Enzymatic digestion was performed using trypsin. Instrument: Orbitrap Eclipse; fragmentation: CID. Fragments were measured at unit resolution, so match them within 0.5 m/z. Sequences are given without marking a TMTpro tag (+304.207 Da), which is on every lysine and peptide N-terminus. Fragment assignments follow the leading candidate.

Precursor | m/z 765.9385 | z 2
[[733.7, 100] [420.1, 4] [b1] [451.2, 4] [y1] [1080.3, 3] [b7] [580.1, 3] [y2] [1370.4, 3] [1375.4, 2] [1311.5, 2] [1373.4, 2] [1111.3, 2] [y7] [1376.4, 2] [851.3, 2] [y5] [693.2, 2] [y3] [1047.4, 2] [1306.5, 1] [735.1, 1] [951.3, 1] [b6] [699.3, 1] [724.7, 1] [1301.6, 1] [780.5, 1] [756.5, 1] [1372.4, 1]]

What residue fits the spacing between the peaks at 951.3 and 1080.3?
The spacing comes out at 129.0. That corresponds to glutamate (E), residue mass 129.0.

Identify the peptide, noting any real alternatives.
DM[Oxidation]IASLEK
Estimated confidence: 0.99
Not ruled out: -

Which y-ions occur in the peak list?
y1, y2, y3, y5 and y7.

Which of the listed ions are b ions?
b1, b6 and b7.